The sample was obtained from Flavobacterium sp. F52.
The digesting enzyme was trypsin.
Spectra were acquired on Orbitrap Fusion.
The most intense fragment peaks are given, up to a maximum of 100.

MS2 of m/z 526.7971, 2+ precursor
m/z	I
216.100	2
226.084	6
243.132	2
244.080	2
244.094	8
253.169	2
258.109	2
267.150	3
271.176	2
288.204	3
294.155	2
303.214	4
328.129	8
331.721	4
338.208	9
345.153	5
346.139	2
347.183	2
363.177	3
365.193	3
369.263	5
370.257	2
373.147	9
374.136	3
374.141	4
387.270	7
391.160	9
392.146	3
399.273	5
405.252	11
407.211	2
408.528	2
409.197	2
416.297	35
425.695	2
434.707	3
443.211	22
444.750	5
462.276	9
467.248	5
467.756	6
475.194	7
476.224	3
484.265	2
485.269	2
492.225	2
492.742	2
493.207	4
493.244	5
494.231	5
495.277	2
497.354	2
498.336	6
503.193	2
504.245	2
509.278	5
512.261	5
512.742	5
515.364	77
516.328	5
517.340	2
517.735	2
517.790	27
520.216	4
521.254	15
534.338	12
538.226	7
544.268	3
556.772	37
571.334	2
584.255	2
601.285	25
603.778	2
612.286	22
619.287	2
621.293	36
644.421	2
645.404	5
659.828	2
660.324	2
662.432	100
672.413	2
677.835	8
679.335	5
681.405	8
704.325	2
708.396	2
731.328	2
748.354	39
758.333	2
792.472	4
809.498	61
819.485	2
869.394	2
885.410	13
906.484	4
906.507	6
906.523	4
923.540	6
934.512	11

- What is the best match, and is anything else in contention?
  1) ENFFVLRK, probability 99%

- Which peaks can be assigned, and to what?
  a2 at 216.10, b2-H2O at 226.08, b2 at 244.09, y2 at 303.21, y5++ at 331.72, int VLR at 369.26, b3-H2O at 373.15, b3-NH3 at 374.14, b3 at 391.16, y3-NH3 at 399.27, y6++ at 405.25, y3 at 416.30, y7++ at 462.28, y4-H2O at 497.35, y4-NH3 at 498.34, y4 at 515.36, int FVLR at 516.33, parent-H2O++ at 517.79, b4-H2O at 520.22, b4 at 538.23, b5-H2O at 619.29, y5-NH3 at 645.40, y5 at 662.43, y6-NH3 at 792.47, y6 at 809.50, b7 at 906.48, y7-NH3 at 906.52, y7 at 923.54